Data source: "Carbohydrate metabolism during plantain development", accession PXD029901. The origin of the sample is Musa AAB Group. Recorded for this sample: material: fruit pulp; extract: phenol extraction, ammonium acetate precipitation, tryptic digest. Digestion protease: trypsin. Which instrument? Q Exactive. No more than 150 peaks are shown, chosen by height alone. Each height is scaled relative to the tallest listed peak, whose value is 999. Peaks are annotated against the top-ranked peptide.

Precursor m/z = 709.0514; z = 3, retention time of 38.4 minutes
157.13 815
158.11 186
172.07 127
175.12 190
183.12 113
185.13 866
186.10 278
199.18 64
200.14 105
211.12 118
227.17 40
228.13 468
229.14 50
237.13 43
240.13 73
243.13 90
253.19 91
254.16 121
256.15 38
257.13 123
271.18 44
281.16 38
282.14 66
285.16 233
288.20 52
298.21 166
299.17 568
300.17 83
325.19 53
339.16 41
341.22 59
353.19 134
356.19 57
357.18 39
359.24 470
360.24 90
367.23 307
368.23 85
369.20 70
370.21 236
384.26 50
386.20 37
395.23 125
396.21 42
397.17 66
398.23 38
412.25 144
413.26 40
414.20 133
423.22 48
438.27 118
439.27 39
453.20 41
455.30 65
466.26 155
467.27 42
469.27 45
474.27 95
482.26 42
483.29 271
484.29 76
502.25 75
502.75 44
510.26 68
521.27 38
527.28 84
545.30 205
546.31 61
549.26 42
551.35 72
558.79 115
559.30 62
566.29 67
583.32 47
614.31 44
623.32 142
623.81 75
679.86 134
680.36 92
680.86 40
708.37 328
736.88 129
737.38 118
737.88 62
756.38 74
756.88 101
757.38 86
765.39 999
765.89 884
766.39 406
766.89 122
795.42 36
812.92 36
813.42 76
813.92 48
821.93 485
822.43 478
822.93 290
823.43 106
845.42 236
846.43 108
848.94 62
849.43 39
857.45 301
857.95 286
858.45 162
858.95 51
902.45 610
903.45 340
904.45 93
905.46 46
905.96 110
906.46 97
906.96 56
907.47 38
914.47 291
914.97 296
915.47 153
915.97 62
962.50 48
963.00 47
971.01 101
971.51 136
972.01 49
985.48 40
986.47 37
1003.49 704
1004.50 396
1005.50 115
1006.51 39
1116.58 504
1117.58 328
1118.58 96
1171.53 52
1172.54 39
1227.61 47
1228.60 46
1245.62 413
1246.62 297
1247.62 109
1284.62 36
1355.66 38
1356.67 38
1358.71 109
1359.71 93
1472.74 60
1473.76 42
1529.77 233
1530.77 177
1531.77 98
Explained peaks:
- 175.12: y1
- 288.20: y2
- 359.24: y3
- 474.27: y4
- 545.30: y5
- 845.42: y7
- 423.22: y7(2+)
- 902.45: y8
- 1003.49: y9
- 502.25: y9(2+)
- 1116.58: y10
- 558.79: y10(2+)
- 1245.62: y11
- 623.32: y11(2+)
- 1358.71: y12
- 679.86: y12(2+)
- 1472.74: y13
- 736.88: y13(2+)
- 1529.77: y14
- 765.39: y14(2+)
- 821.93: y15(2+)
- 857.45: y16(2+)
- 914.47: y17(2+)
- 971.01: y18(2+)
- 185.13: b2
- 298.21: b3
- 412.25: b4
- 483.29: b5
- 271.18: y2-NH3
- 985.48: y9-H2O
- 986.47: y9-NH3
- 1227.61: y11-H2O
- 614.31: y11-H2O(2+)
- 756.38: y14-H2O(2+)
- 756.88: y14-NH3(2+)
- 812.92: y15-H2O(2+)
- 813.42: y15-NH3(2+)
- 848.94: y16-NH3(2+)
- 905.96: y17-NH3(2+)
- 962.50: y18-NH3(2+)
- 395.23: b4-NH3
- 466.26: b5-NH3
- 157.13: a2
- 384.26: a4
- 455.30: a5
- 172.07: GN internal
- 199.18: LL-CO internal
- 227.17: LL internal
- 228.13: LN internal
- 243.13: LE internal
- 285.16: IGN internal
- 299.17: LNA internal
- 339.16: NLE-H2O internal
- 357.18: NLE internal
- 414.20: GNLE internal
- 229.14: LN internal+i
- 300.17: LNA internal+i
- 360.24: y3+i
- 413.26: b4+i
- 467.27: b5-NH3+i
- 484.29: b5+i
- 502.75: y9(2+)+i
- 546.31: y5+i
- 559.30: y10(2+)+i
- 623.81: y11(2+)+i
- 680.36: y12(2+)+i
- 680.86: y12(2+)+2i
- 737.38: y13(2+)+i
- 737.88: y13(2+)+2i
- 757.38: y14-NH3(2+)+i
- 765.89: y14(2+)+i
- 766.39: y14(2+)+2i
- 766.89: y14(2+)+3i
- 813.92: y15-NH3(2+)+i
- 822.43: y15(2+)+i
- 822.93: y15(2+)+2i
- 823.43: y15(2+)+3i
- 846.43: y7+i
- 849.43: y16-NH3(2+)+i
- 857.95: y16(2+)+i
- 858.45: y16(2+)+2i
- 858.95: y16(2+)+3i
- 903.45: y8+i
- 904.45: y8+2i
- 905.46: y8+3i
- 906.46: y17-NH3(2+)+i
- 906.96: y17-NH3(2+)+2i
- 907.47: y17-NH3(2+)+3i
- 914.97: y17(2+)+i
- 915.47: y17(2+)+2i
- 915.97: y17(2+)+3i
- 963.00: y18-NH3(2+)+i
- 971.51: y18(2+)+i
- 972.01: y18(2+)+2i
- 1004.50: y9+i
- 1005.50: y9+2i
- 1006.51: y9+3i
- 1117.58: y10+i
- 1118.58: y10+2i
- 1246.62: y11+i
- 1247.62: y11+2i
- 1359.71: y12+i
- 1473.76: y13+i
- 1530.77: y14+i
- 1531.77: y14+2i
Proposed sequence: ALLNAIGNLELTGHYADALR (confidence 99%)
Molecular formula: C94H153N27O29
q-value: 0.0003